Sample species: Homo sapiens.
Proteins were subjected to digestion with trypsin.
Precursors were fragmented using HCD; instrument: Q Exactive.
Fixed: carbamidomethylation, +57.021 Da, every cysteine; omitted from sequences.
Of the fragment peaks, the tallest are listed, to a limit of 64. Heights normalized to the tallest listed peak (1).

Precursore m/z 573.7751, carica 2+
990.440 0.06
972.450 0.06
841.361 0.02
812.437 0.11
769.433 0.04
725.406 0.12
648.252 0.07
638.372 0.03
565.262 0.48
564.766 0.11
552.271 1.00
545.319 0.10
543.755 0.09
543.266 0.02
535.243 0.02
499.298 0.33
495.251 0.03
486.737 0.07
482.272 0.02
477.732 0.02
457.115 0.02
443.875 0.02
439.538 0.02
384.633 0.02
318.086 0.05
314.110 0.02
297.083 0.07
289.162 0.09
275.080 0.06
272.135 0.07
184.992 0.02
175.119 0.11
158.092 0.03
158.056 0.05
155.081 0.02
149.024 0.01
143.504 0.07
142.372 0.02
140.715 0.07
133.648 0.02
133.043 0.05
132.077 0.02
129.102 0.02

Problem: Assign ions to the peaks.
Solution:
y_1 +R 175.12
y_3 +GG 289.16
y_5 +PI 499.30
y_9++ 495.25
b_1 +(+43.01)-N 158.06
b_2 +C 318.09
b_5 +SSR 648.25
y_1-NH3 158.09
y_3-NH3 272.14
y_5-NH3 482.27
y_6-NH3 638.37
y_7-NH3 725.41
y_8-NH3 812.44
y_9-NH3++ 486.74
b_7-NH3 841.36
parent-H2O++ 564.77
parent-NH3++ 565.26
imm(C(cam)) 133.04

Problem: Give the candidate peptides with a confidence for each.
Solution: (+43.01)-NCSSRPIGGR (confidence 90%)

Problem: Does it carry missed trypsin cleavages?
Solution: None present.